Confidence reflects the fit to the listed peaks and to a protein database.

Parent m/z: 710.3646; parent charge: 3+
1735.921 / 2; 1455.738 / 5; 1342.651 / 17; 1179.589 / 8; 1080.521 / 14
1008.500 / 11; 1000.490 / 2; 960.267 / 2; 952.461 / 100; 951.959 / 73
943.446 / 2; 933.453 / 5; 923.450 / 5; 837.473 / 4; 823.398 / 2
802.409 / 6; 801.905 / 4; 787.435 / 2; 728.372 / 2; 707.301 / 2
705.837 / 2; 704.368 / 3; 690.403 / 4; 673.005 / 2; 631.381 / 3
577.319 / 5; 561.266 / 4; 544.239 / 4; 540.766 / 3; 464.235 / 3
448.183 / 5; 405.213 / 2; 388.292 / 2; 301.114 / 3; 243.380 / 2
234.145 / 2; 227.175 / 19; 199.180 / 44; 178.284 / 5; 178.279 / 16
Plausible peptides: {"IIGNEFIYVFDDEADKLK": 0.99}
PTMs: none | Elemental formula: C99H149N21O31 | Precursor error: -0.4 ppm | Intensity explained: 83% | Precursor neutral mass: 2128.072 Da | Order not fixed by the main ion series: N4-E5, D11-D15, K16-K18
Annotated peaks:
199.180  a2
227.175  b2
301.114  GNE internal
388.292  y3
448.183  GNEF internal
540.766  y9++
704.368  precursor-H2O+++
728.372  y12++
787.435  b7
801.905  y13++
802.409  y13++ 13C
923.450  y15++
933.453  y8
943.446  y16-NH3++
951.959  y16++
952.461  y16++ 13C
1008.500  y17++
1080.521  y9
1179.589  y10
1342.651  y11
1455.738  y12

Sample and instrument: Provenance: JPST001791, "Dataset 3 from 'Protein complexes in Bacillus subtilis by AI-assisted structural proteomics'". The specimen is from Bacillus subtilis subsp. subtilis str. 168. Experimental condition: strain: 168; material: cells, soluble proteome; treatment: in-cell crosslinking with DSSO; extract: crosslinked peptides enriched by cation exchange and size exclusion chromatography. Protease: trypsin. Acquisition was done on Orbitrap Fusion Lumos.